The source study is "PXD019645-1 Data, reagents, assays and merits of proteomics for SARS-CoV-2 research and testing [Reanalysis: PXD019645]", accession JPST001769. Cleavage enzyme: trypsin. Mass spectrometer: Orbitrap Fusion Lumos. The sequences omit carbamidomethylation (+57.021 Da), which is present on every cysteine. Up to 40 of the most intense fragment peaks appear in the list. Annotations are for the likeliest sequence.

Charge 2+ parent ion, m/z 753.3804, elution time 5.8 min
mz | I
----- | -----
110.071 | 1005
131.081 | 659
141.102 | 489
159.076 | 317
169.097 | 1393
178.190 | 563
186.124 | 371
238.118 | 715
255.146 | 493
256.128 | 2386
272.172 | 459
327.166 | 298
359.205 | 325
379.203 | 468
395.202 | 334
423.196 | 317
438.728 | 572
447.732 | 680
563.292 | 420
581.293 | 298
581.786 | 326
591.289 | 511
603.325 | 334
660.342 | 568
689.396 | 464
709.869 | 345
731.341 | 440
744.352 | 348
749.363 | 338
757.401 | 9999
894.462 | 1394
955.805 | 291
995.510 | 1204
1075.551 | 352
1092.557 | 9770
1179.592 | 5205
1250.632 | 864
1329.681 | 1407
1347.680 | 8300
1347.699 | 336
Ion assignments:
| m/z | ion |
|---|---|
| 272.172 | y2 |
| 359.205 | y3 |
| 603.325 | y5 |
| 660.342 | y6 |
| 757.401 | y7 |
| 379.203 | y7++ |
| 894.462 | y8 |
| 447.732 | y8++ |
| 995.510 | y9 |
| 1092.557 | y10 |
| 1179.592 | y11 |
| 1250.632 | y12 |
| 1347.680 | y13 |
| 709.869 | y14++ |
| 159.076 | b2 |
| 256.128 | b3 |
| 327.166 | b4 |
| 749.363 | b8 |
| 255.146 | y2-NH3 |
| 438.728 | y8-H2O++ |
| 1075.551 | y10-NH3 |
| 581.293 | y11-H2O++ |
| 581.786 | y11-NH3++ |
| 1329.681 | y13-H2O |
| 238.118 | b3-H2O |
| 731.341 | b8-H2O |
| 131.081 | a2 |
| 141.102 | int(AP-CO) |
| 169.097 | int(AP) |
| 423.196 | int(SPTH) |
| 591.289 | int(PASPTH) |
| 110.071 | immonium H |
Leading candidate: SAPASPTHPGLMSPR
Assignment confidence: confident, 99%
PTMs: none
Elemental formula: C64H104N20O20S
Monoisotopic mass: 1504.7456 Da
Precursor error: +0.4 ppm
Matched intensity: 94%
Bonds covered: 12 of 14